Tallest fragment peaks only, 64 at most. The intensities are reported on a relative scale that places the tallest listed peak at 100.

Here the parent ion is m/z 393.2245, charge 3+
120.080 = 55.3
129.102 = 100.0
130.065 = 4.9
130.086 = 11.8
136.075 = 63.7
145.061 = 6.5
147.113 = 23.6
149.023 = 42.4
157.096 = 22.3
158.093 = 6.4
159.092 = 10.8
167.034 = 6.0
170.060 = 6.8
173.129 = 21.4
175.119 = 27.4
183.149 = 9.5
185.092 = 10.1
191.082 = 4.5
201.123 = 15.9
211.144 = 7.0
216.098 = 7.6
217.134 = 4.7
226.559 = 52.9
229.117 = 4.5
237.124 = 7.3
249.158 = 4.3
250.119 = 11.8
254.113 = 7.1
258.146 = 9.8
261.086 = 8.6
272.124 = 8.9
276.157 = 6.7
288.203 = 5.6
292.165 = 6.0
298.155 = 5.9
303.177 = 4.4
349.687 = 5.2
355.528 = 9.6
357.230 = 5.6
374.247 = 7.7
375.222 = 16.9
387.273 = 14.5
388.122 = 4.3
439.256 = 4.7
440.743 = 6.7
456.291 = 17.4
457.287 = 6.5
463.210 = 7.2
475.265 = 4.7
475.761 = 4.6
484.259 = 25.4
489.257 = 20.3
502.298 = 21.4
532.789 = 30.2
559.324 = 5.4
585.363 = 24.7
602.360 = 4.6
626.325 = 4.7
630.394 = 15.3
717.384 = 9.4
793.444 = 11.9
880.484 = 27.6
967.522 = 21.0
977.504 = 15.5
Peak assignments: 175.119 -> y1 +R | 288.203 -> y2 +I | 387.273 -> y3 +V | 502.298 -> y4 +D | 630.394 -> y5 +K | 793.444 -> y6 +Y | 880.484 -> y7 +S | 440.743 -> y7++ | 967.522 -> y8 +S | 484.259 -> y8++ | 532.789 -> y9++ +P | 355.528 -> y9+++ | 211.144 -> b2 +IP | 158.093 -> y1-NH3 | 475.265 -> y8-H2O++ | 183.149 -> a2 | 254.113 -> PSS-H2O internal | 272.124 -> PSS internal | 136.075 -> Imm-Y
Sequences that fit: {"IPSSYKDVIR": "99%"}
Modifications: none
Explained intensity: 34%
Cleavages seen: 9 of 9
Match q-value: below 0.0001
Protein's organism: Fervidobacterium pennivorans
Measured neutral mass: 1176.652 Da
Specificity: one end was not made by the enzyme
Order not shown by the fragments: none

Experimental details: In terms of species, the sample is from Fervidobacterium pennivorans DSM 9078. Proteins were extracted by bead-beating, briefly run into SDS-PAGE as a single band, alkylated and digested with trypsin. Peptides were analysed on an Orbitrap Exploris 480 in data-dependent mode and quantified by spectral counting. Conditions of this sample: strain: DSM 9078; genome: CP003260. The enzyme used for digestion was trypsin. Mass spectrometer: Orbitrap Exploris 480.